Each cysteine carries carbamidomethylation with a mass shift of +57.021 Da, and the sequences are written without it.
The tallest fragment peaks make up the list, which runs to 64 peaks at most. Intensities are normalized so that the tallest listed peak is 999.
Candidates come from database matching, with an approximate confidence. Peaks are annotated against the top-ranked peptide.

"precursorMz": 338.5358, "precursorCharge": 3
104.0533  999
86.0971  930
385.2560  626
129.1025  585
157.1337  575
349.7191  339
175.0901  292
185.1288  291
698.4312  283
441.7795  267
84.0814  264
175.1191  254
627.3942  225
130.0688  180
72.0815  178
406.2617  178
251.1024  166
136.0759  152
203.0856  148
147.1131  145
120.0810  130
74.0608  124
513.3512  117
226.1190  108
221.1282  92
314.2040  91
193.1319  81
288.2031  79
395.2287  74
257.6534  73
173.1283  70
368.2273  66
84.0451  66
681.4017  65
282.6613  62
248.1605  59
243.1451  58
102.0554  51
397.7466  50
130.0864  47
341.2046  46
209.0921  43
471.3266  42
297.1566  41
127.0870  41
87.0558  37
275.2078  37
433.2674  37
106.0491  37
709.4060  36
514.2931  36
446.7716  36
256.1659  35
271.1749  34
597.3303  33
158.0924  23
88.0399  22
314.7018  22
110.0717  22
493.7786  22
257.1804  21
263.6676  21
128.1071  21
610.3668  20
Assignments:
* 84.08 = immonium K-17
* 86.10 = immonium L/I
* 87.06 = immonium N
* 104.05 = immonium M
* 157.13 = int AL-28
* 158.09 = y1-17
* 175.09 = a2
* 175.12 = y1
* 185.13 = int AL
* 193.13 = y3^2
* 203.09 = b2
* 243.15 = int NK
* 256.17 = int ALA
* 257.18 = y4^2
* 271.17 = y2-17
* 288.20 = y2
* 314.20 = y5^2
* 341.20 = y6-17^2
* 349.72 = y6^2
* 368.23 = y3-17
* 385.26 = y3
* 397.75 = y7-17^2
* 406.26 = y7^2
* 433.27 = y8-17^2
* 441.78 = y8^2
* 513.35 = y4
* 610.37 = y5-17
* 627.39 = y5
* 681.40 = y6-17
* 698.43 = y6
Candidates:
1) MALANKPLR - 99%
PTMs: none
Formula: C44H80N14O11S
Error: +0.4 ppm
Cleavages seen: 8 of 8
Source protein: Lysine-specific demethylase 2B (KDM2B, Q8NHM5)
Location: 879-887
Organism: Homo sapiens
Observed mass: 1012.586 Da
Residues whose order the peaks leave open: none

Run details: Derived from Homo sapiens. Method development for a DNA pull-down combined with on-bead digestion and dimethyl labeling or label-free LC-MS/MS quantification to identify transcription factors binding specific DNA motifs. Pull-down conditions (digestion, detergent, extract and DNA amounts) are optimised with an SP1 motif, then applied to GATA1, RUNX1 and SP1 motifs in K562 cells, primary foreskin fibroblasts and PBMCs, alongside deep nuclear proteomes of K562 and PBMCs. Sample conditions: method: label-free. Proteolytic enzyme: trypsin. Fragmentation was done with HCD.